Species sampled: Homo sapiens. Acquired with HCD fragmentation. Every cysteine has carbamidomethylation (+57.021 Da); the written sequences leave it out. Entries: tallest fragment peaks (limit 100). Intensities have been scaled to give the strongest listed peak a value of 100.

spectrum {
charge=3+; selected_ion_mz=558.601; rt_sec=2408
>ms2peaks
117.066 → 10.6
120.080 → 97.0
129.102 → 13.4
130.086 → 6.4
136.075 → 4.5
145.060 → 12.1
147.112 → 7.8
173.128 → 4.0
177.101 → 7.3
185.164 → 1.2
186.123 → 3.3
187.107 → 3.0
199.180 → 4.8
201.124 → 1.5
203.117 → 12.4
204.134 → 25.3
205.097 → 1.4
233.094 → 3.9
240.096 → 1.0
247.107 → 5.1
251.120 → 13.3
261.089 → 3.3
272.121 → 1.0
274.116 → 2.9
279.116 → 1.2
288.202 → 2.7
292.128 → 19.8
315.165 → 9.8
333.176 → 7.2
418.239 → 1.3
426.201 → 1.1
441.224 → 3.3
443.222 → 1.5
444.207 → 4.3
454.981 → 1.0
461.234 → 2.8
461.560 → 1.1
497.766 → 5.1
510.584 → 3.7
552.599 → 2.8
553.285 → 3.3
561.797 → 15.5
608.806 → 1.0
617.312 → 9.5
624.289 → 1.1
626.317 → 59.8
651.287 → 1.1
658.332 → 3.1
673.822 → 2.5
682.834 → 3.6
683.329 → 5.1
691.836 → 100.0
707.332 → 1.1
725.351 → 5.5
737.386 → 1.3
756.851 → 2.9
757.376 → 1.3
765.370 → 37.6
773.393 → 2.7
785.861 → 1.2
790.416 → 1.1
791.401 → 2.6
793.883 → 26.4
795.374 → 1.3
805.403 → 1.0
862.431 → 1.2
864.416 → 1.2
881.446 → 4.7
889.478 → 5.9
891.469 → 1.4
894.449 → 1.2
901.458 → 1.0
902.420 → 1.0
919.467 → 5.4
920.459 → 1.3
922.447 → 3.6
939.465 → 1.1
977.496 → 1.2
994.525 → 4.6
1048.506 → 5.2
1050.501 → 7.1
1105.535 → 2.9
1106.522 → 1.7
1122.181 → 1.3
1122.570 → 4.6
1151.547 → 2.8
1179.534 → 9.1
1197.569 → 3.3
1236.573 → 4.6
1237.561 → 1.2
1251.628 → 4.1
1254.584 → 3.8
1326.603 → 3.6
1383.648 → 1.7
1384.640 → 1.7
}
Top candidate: SGFMEQLRTYQEGK
Reliability: 0.99
Intensity explained: 82%; Backbone bonds with an ion: 13 of 13; From protein: Dual specificity protein phosphatase 19 (DUSP19, Q8WTR2); Protein positions: 191-204; Measured neutral mass: 1672.781 Da; Order taken from the database: none
Explained peaks: a2 117.066 | F immonium 120.080 | y1-H2O 129.102 | y1-NH3 130.086 | Y immonium 136.075 | b2 145.060 | y1 147.112 | internal GF-CO 177.101 | y2-H2O 186.123 | y2-NH3 187.107 | y2 204.134 | internal GF 205.097 | internal ME-CO 233.094 | internal FM-CO 251.120 | internal ME 261.089 | b3-H2O 274.116 | internal FM 279.116 | b3 292.128 | y3-H2O 315.165 | y3 333.176 | y7^2+ 441.224 | y4-H2O 443.222 | y4-NH3 444.207 | y4 461.234 | y11^3+ 461.560 | y8^2+ 497.766 | y12^3+ 510.584 | precursor-H2O^3+ 552.599 | y9-NH3^2+ 553.285 | y9^2+ 561.797 | y10-H2O^2+ 617.312 | y5 624.289 | y10^2+ 626.317 | y11-H2O^2+ 682.834 | y11-NH3^2+ 683.329 | y11^2+ 691.836 | y6-H2O 707.332 | y6 725.351 | y12-NH3^2+ 756.851 | y12^2+ 765.370 | y13^2+ 793.883 | y7-NH3 864.416 | y7 881.446 | y8-NH3 977.496 | y8 994.525 | b9 1050.501 | y10 1251.628